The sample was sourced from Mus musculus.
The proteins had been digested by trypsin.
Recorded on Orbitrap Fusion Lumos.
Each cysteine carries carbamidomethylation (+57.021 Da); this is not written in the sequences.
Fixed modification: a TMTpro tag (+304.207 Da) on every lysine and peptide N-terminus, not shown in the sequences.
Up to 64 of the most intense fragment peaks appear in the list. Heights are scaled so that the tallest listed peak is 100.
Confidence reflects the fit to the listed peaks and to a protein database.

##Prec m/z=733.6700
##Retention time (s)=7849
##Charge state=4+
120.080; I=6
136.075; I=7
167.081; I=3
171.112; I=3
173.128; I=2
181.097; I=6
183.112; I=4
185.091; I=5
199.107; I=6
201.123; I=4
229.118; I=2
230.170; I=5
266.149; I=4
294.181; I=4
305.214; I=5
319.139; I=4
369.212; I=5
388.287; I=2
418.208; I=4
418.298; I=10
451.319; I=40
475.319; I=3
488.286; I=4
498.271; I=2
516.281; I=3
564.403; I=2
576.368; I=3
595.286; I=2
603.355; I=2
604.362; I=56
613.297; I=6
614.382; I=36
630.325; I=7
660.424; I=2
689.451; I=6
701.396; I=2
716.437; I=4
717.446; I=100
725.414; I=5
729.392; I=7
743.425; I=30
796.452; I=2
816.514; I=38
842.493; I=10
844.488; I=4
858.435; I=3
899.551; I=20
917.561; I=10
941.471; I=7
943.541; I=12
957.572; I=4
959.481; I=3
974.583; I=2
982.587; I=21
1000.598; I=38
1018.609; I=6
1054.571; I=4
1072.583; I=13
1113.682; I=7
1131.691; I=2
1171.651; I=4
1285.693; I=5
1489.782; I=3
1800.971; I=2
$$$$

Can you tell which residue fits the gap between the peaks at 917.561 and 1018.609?
Observed difference: 101.048. Matching residue: threonine (T). Residue mass: 101.048.

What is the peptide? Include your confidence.
LGEIVTTIPTIGFNVETVEYK
Confidence: 99%
Competing matches: -

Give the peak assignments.
120.080: Imm-F
136.075: Imm-Y
171.112: int IG
173.128: int VT-28
181.097: int PT-18
183.112: int VT-18
199.107: int PT
201.123: int VT
229.118: int VE
305.214: cleaved tag
319.139: int GFN
369.212: int PTIG
418.208: int GFNV
418.298: b1
451.319: y1
475.319: b2
516.281: int PTIGF
576.368: a3
604.362: b3
614.382: y2
630.325: int PTIGFN
689.451: a4
717.446: b4
725.414: y3-18
743.425: y3
816.514: b5
842.493: y4
899.551: b6-18
917.561: b6
943.541: y5
1000.598: b7-18
1018.609: b7
1054.571: y6-18
1072.583: y6
1113.682: b8-18
1131.691: b8
1171.651: y7
1285.693: y8
1489.782: y10
1800.971: y13

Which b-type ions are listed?
b1, b2, b3, b4, b5, b6, b7 and b8.